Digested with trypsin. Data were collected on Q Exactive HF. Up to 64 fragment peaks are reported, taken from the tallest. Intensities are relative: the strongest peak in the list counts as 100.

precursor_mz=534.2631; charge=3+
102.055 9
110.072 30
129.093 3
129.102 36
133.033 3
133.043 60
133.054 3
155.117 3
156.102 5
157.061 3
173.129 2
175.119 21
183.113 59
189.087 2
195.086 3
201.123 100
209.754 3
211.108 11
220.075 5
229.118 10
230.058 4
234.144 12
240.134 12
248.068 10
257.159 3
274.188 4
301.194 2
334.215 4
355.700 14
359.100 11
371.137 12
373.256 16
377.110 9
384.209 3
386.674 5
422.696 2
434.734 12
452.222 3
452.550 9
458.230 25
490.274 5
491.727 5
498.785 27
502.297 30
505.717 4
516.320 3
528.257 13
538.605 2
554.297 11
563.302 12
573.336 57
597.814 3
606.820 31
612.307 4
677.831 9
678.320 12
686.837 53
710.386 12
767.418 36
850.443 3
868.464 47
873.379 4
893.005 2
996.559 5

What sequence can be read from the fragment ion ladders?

A precursor at m/z 534.2631 with charge 3+ means a neutral mass of 1599.767 Da.

y series | from C-terminus | start H2O + H+ (19.018):
y1 175.119: +156.101 = R
y2 274.188: +99.069 = V
y3 373.256: +99.068 = V
y4 502.297: +129.041 = E
y5 573.336: +71.039 = A
y6 710.386: +137.050 = H
y7 767.418: +57.032 = G
y8 868.464: +101.046 = T
y9 996.559: +128.095 = K
Going from the last y ion to the whole peptide (MH+): 604.22 = a gap, not read here

Sequence with mass gaps: {604.22}KTGHAEVVR.

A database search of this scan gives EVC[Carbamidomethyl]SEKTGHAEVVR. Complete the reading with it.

- EVC[Carbamidomethyl]SE: calculated 604.216, observed 604.22
The peptide's calculated mass is 1599.768 Da.

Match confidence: 99%
Peak annotations: a1 = 102.06 | immonium H = 110.07 | immonium C(cam) = 133.04 | y1 = 175.12 | internal GH = 195.09 | a2 = 201.12 | b2-H2O = 211.11 | internal C[Carbamidomethyl]S-CO = 220.08 | b2 = 229.12 | internal C[Carbamidomethyl]S-H2O = 230.06 | internal C[Carbamidomethyl]S = 248.07 | y2-NH3 = 257.16 | y2 = 274.19 | y6 2+ = 355.70 | internal C[Carbamidomethyl]SE-H2O = 359.10 | b3-H2O = 371.14 | y3 = 373.26 | internal C[Carbamidomethyl]SE = 377.11 | y7 2+ = 384.21 | y8 2+ = 434.73 | y12 3+ = 458.23 | y9-NH3 2+ = 490.27 | y9 2+ = 498.79 | y4 = 502.30 | b9-H2O 2+ = 505.72 | precursor-H2O 3+ = 528.26 | y10-H2O 2+ = 554.30 | y10 2+ = 563.30 | y5 = 573.34 | y11-H2O 2+ = 597.81 | y11 2+ = 606.82 | y12-H2O 2+ = 677.83 | y12-NH3 2+ = 678.32 | y12 2+ = 686.84 | y6 = 710.39 | y7 = 767.42 | y8-H2O = 850.44 | y8 = 868.46 | b8-H2O = 873.38 | y9 = 996.56